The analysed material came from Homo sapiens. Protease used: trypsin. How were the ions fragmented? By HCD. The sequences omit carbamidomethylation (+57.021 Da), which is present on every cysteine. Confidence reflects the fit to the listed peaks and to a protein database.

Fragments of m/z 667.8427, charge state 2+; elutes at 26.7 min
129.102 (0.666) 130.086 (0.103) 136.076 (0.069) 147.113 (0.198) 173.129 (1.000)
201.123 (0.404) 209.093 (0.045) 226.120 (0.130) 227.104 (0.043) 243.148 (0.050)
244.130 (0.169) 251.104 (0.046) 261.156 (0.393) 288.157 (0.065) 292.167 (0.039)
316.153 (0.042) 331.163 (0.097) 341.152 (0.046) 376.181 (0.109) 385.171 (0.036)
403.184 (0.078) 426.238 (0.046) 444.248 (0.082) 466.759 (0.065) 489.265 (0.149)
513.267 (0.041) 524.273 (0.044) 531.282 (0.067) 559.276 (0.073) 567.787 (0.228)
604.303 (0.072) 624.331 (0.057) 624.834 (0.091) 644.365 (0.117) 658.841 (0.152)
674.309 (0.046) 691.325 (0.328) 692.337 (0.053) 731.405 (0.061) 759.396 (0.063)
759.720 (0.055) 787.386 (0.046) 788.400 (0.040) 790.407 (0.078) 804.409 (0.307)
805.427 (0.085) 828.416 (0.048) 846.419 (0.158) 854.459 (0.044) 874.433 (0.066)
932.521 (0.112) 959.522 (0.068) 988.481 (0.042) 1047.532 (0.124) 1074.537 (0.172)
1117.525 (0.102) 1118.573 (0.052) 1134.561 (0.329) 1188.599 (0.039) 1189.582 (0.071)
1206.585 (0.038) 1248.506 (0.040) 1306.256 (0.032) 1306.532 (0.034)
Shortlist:
1. SLSDKLSDLDNK - 99%
PTMs: none
Formula: C55H95N15O23
Mass error: -1.3 ppm
Backbone bonds with an ion: 11 of 11
Measured neutral mass: 1333.671 Da
Order not fixed by the main ion series: none
Peak identities: y_1 +K 147.113, y_2 +N 261.156, y_3 +D 376.181, y_4 +L 489.265, y_5 +D 604.303, y_6 +S 691.325, y_7 +L 804.409, y_8 +K 932.521, y_8^2 466.759, y_9 +D 1047.532, y_9^2 524.273, y_10 +S 1134.561, y_10^2 567.787, y_11^2 +L 624.331, b_2 +SL 201.123, b_3 +S 288.157, b_4 +D 403.184, b_5 +K 531.282, b_6 +L 644.365, b_7 +S 731.405, b_8 +D 846.419, b_9 +L 959.522, b_10 +D 1074.537, y_1-H2O 129.102, y_1-NH3 130.086, y_2-H2O 243.148, y_2-NH3 244.130, y_6-NH3 674.309, y_7-NH3 787.386, y_10-NH3 1117.525, y_10-NH3^2 559.276, b_4-H2O 385.171, b_5-H2O 513.267, b_8-H2O 828.416, a_2 173.129, precursor-H2O^2 658.841, internal LSD 316.153, internal SDK 331.163, internal LSDK 444.248